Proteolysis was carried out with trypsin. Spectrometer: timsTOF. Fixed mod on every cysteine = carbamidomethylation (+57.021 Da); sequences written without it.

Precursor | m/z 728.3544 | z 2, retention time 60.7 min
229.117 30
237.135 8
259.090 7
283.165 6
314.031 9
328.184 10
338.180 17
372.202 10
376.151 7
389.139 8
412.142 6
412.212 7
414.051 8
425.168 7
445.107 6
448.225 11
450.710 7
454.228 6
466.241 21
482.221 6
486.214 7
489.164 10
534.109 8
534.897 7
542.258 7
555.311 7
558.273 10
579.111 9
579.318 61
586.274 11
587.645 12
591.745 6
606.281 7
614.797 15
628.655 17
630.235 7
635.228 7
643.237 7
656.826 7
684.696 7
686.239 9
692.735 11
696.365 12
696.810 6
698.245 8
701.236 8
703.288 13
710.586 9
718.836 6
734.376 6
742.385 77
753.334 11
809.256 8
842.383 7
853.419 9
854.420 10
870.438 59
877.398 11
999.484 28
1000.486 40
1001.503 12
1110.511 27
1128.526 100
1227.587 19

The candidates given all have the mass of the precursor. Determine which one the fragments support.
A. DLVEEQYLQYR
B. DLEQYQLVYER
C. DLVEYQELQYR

A, that is, DLVEEQYLQYR. Per candidate, the matched b and y ions number 12 for A, 3 for B and 9 for C.

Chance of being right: 0.99
Fragment ions: b2 = 229.12 | internal EE = 259.09 | b3 = 328.18 | y2 = 338.18 | y3-H2O = 448.23 | y3 = 466.24 | internal VEEQ = 486.21 | a5 = 558.27 | y4 = 579.32 | b5 = 586.27 | y5 = 742.39 | y6-NH3 = 853.42 | y6 = 870.44 | b7 = 877.40 | y7 = 999.48 | y8-H2O = 1110.51 | y8 = 1128.53 | y9 = 1227.59